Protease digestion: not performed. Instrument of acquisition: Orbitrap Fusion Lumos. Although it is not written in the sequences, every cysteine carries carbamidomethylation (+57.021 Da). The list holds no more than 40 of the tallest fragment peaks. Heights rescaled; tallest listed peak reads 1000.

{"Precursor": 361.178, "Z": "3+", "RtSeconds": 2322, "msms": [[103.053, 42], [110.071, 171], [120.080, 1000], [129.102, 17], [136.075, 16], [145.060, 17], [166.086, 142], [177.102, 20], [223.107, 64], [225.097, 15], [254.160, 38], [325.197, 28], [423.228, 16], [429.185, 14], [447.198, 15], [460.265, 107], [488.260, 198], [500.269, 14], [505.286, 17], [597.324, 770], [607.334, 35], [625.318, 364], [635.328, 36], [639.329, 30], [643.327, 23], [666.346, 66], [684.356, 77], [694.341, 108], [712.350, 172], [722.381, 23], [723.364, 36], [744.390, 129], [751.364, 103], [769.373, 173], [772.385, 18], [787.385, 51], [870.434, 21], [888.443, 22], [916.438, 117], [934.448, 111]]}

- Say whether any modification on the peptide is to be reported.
  No, none.

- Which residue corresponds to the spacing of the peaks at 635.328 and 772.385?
  Between the peaks lies a gap of 137.057, matching histidine (H), for which the residue mass is 137.059.

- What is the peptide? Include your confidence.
  FPRAYHSGF, very strong

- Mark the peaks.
  120.080 → imm F
625.318 → internal PRAYH
488.260 → internal PRAY
712.350 → internal PRAYHS
110.071 → imm H
166.086 → y1
744.390 → a6
916.438 → b8
934.448 → y8
223.107 → y2
635.328 → b5
607.334 → a5
325.197 → internal PRA
888.443 → a8
772.385 → b6
136.075 → imm Y
447.198 → y4
429.185 → y4-H2O

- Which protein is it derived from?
  Lysine-specific demethylase 5A (KDM5A, P29375, Homo sapiens), residues 566 to 574; it is shared, with other genes numbering 3.

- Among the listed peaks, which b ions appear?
  b5, b6 and b8.